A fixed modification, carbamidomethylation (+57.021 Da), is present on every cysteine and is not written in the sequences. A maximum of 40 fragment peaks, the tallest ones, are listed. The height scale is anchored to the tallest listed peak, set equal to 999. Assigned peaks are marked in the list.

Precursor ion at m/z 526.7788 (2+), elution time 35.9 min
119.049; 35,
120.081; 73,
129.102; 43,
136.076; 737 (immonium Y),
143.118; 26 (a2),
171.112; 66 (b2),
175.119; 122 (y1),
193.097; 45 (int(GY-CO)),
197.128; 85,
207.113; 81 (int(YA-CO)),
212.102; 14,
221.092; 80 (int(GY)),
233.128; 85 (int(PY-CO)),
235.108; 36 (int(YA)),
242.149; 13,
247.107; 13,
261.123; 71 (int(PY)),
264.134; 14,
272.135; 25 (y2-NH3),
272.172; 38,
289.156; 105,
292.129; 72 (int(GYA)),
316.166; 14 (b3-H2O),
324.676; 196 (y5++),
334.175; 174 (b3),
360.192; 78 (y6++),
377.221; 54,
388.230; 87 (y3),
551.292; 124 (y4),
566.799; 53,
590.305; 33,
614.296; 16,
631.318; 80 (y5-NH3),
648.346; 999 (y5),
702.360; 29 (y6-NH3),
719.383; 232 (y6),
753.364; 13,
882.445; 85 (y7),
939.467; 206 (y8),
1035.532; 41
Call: IGYAPYVNR
Chance of being right: 0.99
Modifications: none | Elemental formula: C49H73N13O13 | Calculated mass: 1051.5451 Da | Bonds covered: 7 of 8 | Protein match: Procollagen-lysine,2-oxoglutarate 5-dioxygenase 2 (PLOD2, O00469) | Protein's organism: Homo sapiens | Measured neutral mass: 1051.543 Da

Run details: Sample from Homo sapiens. Fragmentation by HCD.